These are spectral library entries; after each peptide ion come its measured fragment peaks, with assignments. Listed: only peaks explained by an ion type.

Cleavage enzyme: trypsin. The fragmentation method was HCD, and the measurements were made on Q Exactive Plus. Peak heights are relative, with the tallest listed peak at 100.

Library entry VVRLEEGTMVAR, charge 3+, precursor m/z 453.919
m/z: 476.26 abundance: 100 assignment: y(4)
m/z: 345.22 abundance: 95 assignment: y(3)
m/z: 175.12 abundance: 87 assignment: y(1)
m/z: 102.05 abundance: 67 assignment: imm. E
m/z: 246.16 abundance: 50 assignment: y(2)
m/z: 621.83 abundance: 48 assignment: y(11)-H2O++
m/z: 104.05 abundance: 45 assignment: imm. M
m/z: 597.37 abundance: 41 assignment: b(5)
m/z: 630.84 abundance: 37 assignment: y(11)++
m/z: 171.15 abundance: 36 assignment: a(2)
m/z: 581.30 abundance: 36 assignment: y(10)++
m/z: 634.33 abundance: 33 assignment: y(6)
m/z: 783.43 abundance: 32 assignment: b(7)
m/z: 572.30 abundance: 32 assignment: y(10)-H2O++
m/z: 726.41 abundance: 27 assignment: b(6)
Assignment confidence: confident

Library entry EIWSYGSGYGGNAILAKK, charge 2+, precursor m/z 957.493
m/z: 159.09 abundance: 100 assignment: imm. W
m/z: 1235.67 abundance: 76 assignment: y(13)
m/z: 1485.76 abundance: 38 assignment: y(15)
m/z: 215.14 abundance: 36 assignment: a(2)
m/z: 871.54 abundance: 36 assignment: y(9)
m/z: 1398.73 abundance: 33 assignment: y(14)
m/z: 1091.61 abundance: 30 assignment: y(11)
m/z: 459.33 abundance: 27 assignment: y(4)
m/z: 243.13 abundance: 27 assignment: b(2)
m/z: 1178.65 abundance: 27 assignment: y(12)
m/z: 136.08 abundance: 23 assignment: imm. Y
m/z: 836.42 abundance: 20 assignment: y(16)++
m/z: 498.23 abundance: 19 assignment: b(4)-H2O
m/z: 147.11 abundance: 17 assignment: y(1)
m/z: 346.24 abundance: 17 assignment: y(3)
m/z: 516.24 abundance: 14 assignment: b(4)
m/z: 948.48 abundance: 13 assignment: precursor-H2O++
m/z: 1034.60 abundance: 13 assignment: y(10)
m/z: 200.14 abundance: 13 assignment: int(AK)
Assignment confidence: confident

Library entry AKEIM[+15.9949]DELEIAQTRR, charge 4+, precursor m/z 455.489
m/z: 437.25 abundance: 100 assignment: y(7)++
m/z: 493.79 abundance: 78 assignment: y(8)++
m/z: 175.12 abundance: 57 assignment: y(1)
m/z: 372.73 abundance: 54 assignment: y(6)++
m/z: 614.33 abundance: 25 assignment: y(5)-NH3
m/z: 549.30 abundance: 25 assignment: y(9)-H2O++
m/z: 316.18 abundance: 23 assignment: y(5)++
m/z: 428.25 abundance: 20 assignment: y(7)-H2O++
m/z: 558.31 abundance: 18 assignment: y(9)++
m/z: 543.30 abundance: 17 assignment: y(4)-NH3
m/z: 615.82 abundance: 16 assignment: y(10)++
m/z: 442.26 abundance: 15 assignment: b(4)
Assignment confidence: confident